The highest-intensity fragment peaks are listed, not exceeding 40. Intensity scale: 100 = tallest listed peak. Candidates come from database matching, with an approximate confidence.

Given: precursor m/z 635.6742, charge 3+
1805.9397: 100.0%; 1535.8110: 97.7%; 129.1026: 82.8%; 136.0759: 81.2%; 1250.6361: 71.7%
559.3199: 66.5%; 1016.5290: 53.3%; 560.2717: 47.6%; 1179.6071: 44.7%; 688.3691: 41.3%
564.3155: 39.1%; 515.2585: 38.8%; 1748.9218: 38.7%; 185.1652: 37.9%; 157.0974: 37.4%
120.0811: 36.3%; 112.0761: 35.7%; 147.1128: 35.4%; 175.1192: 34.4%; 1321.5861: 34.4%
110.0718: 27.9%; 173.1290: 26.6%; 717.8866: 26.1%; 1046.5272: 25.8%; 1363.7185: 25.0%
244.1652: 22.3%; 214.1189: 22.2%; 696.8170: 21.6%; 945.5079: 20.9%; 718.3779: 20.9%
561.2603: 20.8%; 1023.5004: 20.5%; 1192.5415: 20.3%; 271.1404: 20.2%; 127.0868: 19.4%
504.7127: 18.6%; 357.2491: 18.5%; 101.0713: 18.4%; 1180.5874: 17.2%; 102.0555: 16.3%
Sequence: VGGK[Formyl]TAIAYAEKEPSSLR - 0.85
Backbone bonds with an ion: 13 of 17
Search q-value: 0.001
Peak annotations: 102.0555 imm(E) | 129.1026 a2 | 136.0759 imm(Y) | 157.0974 b2 | 175.1192 y1 | 214.1189 b3 | 271.1404 internal GGK[Formyl] | 559.3199 y5 | 688.3691 y6 | 717.8866 y13²⁺ | 945.5079 y8 | 1016.5290 y9 | 1179.6071 y10 | 1250.6361 y11 | 1363.7185 y12 | 1535.8110 y14 | 1748.9218 y16 | 1805.9397 y17

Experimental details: Material from Trypanosoma brucei was analysed. Conditions of this sample: material: cells; time: bloodstream form. The digest was prepared with trypsin. Recorded on Q Exactive. Multiply charged fragments may be listed at their singly charged m/z, since the data were charge-deconvoluted.